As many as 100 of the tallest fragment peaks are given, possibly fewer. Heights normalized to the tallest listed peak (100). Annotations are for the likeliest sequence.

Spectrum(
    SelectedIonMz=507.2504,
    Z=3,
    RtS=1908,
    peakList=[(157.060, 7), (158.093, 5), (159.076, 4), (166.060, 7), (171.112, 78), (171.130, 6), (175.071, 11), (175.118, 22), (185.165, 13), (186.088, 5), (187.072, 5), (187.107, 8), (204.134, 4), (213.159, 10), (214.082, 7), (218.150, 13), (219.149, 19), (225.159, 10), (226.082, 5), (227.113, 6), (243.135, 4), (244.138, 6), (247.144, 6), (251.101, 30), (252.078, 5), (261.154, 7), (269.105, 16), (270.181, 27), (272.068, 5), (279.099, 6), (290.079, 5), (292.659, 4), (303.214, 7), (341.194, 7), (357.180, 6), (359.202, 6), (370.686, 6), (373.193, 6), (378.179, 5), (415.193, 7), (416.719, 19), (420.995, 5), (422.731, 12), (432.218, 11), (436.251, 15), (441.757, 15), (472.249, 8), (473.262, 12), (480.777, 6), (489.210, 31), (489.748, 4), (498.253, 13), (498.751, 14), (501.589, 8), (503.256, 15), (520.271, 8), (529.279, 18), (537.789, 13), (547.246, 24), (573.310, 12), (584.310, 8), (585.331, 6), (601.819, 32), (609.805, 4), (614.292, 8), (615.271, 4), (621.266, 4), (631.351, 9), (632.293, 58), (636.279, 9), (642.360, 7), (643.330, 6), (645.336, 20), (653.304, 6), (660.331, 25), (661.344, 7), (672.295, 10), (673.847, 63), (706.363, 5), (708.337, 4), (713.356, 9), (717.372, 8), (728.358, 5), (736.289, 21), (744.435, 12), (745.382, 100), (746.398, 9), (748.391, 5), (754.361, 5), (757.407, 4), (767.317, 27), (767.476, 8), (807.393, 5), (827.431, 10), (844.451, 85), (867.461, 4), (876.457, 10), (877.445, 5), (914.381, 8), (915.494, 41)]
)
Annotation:
175.118	y1 +R
432.218	y3 +QE
547.246	y4 +D
660.331	y5 +L
807.393	y6 +F
244.138	b2 +SR
341.194	b3 +P
584.310	b5 +KD
292.659	b5 2+
713.356	b6 +E
357.180	b6 2+
158.093	y1-NH3
415.193	y3-NH3
708.337	y11-NH3 2+
227.113	b2-NH3
Best candidate: SRPKDEFLDQER [90%]
PTMs: none; Backbone bonds with an ion: 8 of 11; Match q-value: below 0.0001; Stretches of unproven order: S1-R2, K4-D5, Q10-E11
Probable second peptide in the scan: VAVLENQNK (2+, m/z 507.78): b2 171.112, y2 261.154, b3 270.181, y4 503.256, y5 632.293, y6 745.382, y7 844.451

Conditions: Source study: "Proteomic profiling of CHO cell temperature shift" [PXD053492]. The sample originates from Cricetulus griseus. Digestion was done with trypsin. Which instrument and fragmentation? Orbitrap Eclipse and HCD.